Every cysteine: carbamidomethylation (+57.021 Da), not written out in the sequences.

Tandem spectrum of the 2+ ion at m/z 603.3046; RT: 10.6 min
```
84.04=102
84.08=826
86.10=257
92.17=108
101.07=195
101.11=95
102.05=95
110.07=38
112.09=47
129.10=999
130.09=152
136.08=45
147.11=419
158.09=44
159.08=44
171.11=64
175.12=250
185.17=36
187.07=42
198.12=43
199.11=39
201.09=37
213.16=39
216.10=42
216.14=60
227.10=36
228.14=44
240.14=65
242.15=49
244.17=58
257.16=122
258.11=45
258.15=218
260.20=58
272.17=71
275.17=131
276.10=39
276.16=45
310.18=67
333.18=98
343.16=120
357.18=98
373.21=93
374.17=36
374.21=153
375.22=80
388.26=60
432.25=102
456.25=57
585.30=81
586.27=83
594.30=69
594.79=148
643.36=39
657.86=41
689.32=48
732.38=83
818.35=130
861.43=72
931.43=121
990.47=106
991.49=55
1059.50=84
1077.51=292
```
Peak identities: 147.11 y1 +K; 275.17 y2 +Q; 388.26 y3 +I; 732.38 y6 +SQE; 861.43 y7 +E; 990.47 y8 +E; 1077.51 y9 +S; 216.14 b2 +KS; 689.32 b6; 818.35 b7 +E; 931.43 b8 +I; 1059.50 b9 +Q; 129.10 y1-H2O; 130.09 y1-NH3; 257.16 y2-H2O; 258.15 y2-NH3; 198.12 b2-H2O; 199.11 b2-NH3; 101.11 a1; 594.30 p-H2O^2; 594.79 p-NH3^2; 84.04 immonium E-H2O; 84.08 immonium K-NH3; 86.10 immonium L/I; 101.07 immonium Q; 102.05 immonium E
Call: KSEESQEIQK (99%)
Precursor error: +0.9 ppm; Explained intensity: 66%; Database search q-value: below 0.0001; Source protein: Rho-associated protein kinase 2 (Rock2, P70336); Protein positions: 438-447; Taxon: Mus musculus; Observed mass: 1204.595 Da; Order not shown by the fragments: S5-Q6

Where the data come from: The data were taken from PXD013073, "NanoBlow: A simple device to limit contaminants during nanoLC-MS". The biological source of the sample is Mus musculus. Conditions of this sample: material: brain tryptic digest; dose: 100 ng peptide injected. Enzymatic digestion was performed using trypsin. Instrument and fragmentation method: Q Exactive, HCD.